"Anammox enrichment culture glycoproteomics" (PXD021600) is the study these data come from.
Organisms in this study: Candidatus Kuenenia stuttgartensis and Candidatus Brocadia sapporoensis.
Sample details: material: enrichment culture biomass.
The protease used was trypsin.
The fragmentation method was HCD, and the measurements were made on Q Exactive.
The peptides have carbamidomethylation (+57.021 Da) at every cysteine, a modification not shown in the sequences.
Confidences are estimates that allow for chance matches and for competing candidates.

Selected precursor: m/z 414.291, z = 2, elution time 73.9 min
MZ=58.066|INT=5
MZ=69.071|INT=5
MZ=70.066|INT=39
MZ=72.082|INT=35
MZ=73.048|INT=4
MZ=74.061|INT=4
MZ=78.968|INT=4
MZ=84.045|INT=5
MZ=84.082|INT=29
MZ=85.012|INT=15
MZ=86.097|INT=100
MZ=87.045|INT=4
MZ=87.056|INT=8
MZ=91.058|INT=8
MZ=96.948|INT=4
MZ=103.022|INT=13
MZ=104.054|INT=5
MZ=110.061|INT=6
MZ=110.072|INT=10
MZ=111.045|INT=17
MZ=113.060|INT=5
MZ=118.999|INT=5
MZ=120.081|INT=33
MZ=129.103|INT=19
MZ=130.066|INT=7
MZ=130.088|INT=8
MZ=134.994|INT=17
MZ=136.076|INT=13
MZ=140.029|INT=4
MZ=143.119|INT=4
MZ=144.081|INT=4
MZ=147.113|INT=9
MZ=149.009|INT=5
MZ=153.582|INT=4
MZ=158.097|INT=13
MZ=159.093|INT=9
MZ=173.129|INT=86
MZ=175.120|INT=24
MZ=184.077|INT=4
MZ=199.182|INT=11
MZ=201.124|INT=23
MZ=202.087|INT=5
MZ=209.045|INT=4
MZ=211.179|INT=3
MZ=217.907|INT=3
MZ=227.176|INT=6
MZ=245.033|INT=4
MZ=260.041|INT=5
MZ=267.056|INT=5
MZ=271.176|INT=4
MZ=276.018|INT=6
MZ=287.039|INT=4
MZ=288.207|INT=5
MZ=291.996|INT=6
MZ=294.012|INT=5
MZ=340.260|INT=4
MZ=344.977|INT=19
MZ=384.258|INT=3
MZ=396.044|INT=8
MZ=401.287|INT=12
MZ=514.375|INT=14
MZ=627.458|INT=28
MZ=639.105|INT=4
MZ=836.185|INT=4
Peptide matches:
- SILLLLR, 98%
Modified residues: none
Intensity explained: 38%
Backbone bonds with an ion: 5 of 6
Order not shown by the fragments: S1-I2
Explained peaks:
86.097  Imm-L/I
173.129  a2+
627.458  y5+
175.120  y1+
201.124  b2+
514.375  y4+
401.287  y3+
288.207  y2+
340.260  ILL internal
271.176  y2-NH3+
384.258  y3-NH3+